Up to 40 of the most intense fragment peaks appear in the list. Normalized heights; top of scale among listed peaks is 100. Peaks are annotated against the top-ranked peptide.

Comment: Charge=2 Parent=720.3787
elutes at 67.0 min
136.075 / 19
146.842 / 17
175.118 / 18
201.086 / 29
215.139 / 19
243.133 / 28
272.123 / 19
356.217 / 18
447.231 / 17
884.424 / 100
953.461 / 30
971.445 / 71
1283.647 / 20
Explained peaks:
  175.118 y1
  447.231 y4
  884.424 y8
  971.445 y9
  243.133 b2
  356.217 b3
  215.139 a2
Plausible peptides:
1) EILLSPQPDGSQR 0.99
Mods: none
Molecular formula: C61H102N18O22
Calculated monoisotopic mass: 1438.7416 Da
Precursor mass error: +0.9 ppm
Bonds covered: 6 of 12
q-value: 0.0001
Source protein: prolycopene isomerase (CHLRE_16g651923v5, A0A2K3CSZ6)
Protein positions: 347-359
Organism: Chlamydomonas reinhardtii

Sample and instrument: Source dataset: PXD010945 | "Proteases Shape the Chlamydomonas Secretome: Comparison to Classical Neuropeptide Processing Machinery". organism=Chlamydomonas reinhardtii. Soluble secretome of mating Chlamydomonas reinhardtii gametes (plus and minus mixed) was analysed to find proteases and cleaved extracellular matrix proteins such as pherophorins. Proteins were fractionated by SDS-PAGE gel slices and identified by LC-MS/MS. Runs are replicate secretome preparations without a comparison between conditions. Conditions of this sample: material: soluble secretome of mating gametes; extract: SDS-PAGE gel slice, tryptic digest. enzyme=trypsin. Recorded on Orbitrap Fusion.